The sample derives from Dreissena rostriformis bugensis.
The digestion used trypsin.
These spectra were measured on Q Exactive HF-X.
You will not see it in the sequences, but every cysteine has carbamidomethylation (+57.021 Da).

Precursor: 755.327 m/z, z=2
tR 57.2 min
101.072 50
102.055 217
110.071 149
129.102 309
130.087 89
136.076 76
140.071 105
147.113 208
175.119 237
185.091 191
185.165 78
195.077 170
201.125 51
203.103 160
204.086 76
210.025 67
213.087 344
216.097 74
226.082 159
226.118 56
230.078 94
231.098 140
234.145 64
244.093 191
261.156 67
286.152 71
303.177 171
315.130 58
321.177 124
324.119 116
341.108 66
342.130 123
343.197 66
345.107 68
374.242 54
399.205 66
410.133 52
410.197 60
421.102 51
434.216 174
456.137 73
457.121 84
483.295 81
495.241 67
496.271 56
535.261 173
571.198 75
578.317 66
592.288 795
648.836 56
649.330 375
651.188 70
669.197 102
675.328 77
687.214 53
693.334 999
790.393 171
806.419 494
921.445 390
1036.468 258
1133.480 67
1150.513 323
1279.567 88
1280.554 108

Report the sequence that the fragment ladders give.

Since the precursor at m/z 755.327 has charge 2+, its neutral mass is 1508.639 Da.

Take water plus a proton (19.018) as the start and read the y series from the C-terminus:
y1 175.119: +156.101 = R
y2 303.177: +128.058 = Q
y3 434.216: +131.039 = M
y4 535.261: +101.045 = T
y5 592.288: +57.027 = G
y6 693.334: +101.046 = T
y7 806.419: +113.085 = L/I
y8 921.445: +115.026 = D
y9 1036.468: +115.023 = D
y10 1150.513: +114.045 = N
y11 1279.567: +129.054 = E
Last y ion to whole peptide (MH+): 230.08 = tentatively E + T, order unknown

These singly charged ions give only part of the sequence: <230.08>ENDDLTGTMQR. L = Leu or Ile.

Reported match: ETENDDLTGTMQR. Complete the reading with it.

- ET: calculated 230.090, observed 230.08
The whole peptide comes to 1508.641 Da, against 1508.639 measured.

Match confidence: high
Fragment assignments: Q immonium (101.07), a(1) (102.06), y(1) (175.12), a(2) (203.10), b(2)-18 (213.09), int EN-28 (216.10), int EN-18 (226.08), int ND (230.08), b(2) (231.10), int EN (244.09), y(2)-17 (286.15), y(2) (303.18), b(3)-18 (342.13), int NDD (345.11), y(3) (434.22), y(4) (535.26), b(5)-18 (571.20), y(5) (592.29), y(6)-18 (675.33), b(6)-17 (687.21), y(6) (693.33), y(7) (806.42), y(8) (921.45), y(9) (1036.47), y(10)-17 (1133.48), y(10) (1150.51), y(11) (1279.57)